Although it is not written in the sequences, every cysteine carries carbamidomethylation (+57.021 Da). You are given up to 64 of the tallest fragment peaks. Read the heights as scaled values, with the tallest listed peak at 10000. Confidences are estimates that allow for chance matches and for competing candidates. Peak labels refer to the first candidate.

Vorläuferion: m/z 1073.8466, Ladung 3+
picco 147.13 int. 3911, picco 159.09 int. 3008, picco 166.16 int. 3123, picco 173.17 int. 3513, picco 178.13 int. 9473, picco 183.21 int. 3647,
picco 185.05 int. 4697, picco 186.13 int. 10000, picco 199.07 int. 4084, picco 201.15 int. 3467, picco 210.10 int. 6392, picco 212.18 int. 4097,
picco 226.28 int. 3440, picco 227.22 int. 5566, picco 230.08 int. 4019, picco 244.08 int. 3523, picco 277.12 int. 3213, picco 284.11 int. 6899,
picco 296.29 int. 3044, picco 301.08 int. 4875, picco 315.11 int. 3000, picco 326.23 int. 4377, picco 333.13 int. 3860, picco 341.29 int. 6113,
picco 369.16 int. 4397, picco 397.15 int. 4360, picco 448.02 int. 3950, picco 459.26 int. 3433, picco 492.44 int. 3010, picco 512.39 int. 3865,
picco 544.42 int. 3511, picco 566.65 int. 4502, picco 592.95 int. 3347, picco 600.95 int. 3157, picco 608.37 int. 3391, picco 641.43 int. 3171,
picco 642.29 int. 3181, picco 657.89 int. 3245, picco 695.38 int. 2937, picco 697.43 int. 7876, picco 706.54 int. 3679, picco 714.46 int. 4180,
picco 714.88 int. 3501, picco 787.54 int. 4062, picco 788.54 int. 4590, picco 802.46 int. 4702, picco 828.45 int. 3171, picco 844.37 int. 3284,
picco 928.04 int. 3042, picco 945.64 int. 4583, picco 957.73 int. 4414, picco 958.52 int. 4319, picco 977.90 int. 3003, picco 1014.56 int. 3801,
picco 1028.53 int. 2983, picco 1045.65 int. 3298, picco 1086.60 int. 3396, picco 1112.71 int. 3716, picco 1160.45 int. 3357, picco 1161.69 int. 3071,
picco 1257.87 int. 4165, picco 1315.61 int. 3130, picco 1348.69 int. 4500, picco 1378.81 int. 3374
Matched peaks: nothing assigned
Candidates, best first: unknown

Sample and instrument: For digestion, trypsin was used. Frag. method: HCD. Fragment masses are of low resolution, good to about 0.5 m/z.